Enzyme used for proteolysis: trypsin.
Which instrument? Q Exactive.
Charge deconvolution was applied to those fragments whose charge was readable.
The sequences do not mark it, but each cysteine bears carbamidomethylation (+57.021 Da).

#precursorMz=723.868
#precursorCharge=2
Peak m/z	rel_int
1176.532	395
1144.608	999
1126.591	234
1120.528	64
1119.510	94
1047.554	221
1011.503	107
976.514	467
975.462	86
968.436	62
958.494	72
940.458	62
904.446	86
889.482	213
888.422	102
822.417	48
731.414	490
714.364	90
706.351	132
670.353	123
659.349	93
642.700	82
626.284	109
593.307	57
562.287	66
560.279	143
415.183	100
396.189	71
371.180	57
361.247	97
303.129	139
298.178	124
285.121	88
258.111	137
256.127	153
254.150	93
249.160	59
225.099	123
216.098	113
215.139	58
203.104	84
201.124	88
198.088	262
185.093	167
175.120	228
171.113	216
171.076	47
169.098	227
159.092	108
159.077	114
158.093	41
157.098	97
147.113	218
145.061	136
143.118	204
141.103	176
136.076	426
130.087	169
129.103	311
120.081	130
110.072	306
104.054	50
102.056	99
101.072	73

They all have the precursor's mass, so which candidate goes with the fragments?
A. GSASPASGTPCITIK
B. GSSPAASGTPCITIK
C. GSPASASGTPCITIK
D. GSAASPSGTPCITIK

A, that is, GSASPASGTPCITIK.

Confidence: 0.99
Ions assigned: 1144.61 y11, 731.41 y6, 976.51 y9, 129.10 y1-18, 198.09 b3-18, 1126.59 y11-18, 1047.55 y10, 147.11 y1, 889.48 y8, 130.09 y1-17, 256.13 internal ASP, 303.13 b4, 145.06 b2, 216.10 b3, 361.25 y3, 285.12 b4-18